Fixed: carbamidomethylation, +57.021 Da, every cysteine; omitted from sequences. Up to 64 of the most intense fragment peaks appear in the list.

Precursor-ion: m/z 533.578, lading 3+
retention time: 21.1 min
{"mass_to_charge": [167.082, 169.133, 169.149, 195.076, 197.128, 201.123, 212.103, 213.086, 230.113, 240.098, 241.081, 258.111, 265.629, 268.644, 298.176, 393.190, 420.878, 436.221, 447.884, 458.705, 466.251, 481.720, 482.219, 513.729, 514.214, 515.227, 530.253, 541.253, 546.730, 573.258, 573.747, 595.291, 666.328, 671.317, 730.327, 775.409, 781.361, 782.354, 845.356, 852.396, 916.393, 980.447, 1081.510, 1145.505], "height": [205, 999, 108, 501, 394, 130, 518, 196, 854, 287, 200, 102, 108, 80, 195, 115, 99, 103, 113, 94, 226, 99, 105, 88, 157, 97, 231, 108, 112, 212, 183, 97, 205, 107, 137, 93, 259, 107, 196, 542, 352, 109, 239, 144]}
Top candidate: QEPVTQADAEHM[Oxidation]AR, 99%
PTMs: oxidation on M12 | Chemical formula: C64H103N21O25S | Cleavages seen: 7 of 13 | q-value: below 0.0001 | Neutral mass: 1597.712 Da | Order taken from the database: Q1-E2, P3-V4, T5-Q6, A9-E10, M12-R14
Assignments: 230.113 -> a2+, 852.396 -> y8-CH4SO+, 916.393 -> y8+, 240.098 -> b2-H2O+, 781.361 -> y7-CH4SO+, 1081.510 -> y10-CH4SO+, 530.253 -> y4+, 466.251 -> y4-CH4SO+, 573.258 -> y10++, 241.081 -> b2-NH3+, 845.356 -> y7+, 298.176 -> int(PVT), 514.214 -> y9-NH3++, 1145.505 -> y10+, 730.327 -> y6+, 393.190 -> y3+, 265.629 -> y4++, 541.253 -> y10-CH4SO++, 671.317 -> y12++, 436.221 -> b4-H2O+, 258.111 -> b2+, 458.705 -> y8++, 513.729 -> y9-H2O++

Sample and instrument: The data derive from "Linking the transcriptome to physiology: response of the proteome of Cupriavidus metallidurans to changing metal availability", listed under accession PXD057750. The sample comes from Cupriavidus metallidurans CH34. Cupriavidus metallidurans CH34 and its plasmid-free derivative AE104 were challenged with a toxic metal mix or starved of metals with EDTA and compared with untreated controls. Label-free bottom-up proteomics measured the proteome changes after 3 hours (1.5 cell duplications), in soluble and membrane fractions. Sample details: medium: Tris-buffered mineral salt medium with sodium gluconate. Digestion enzyme: trypsin. Precursors were fragmented using HCD; instrument: Orbitrap Exploris 480.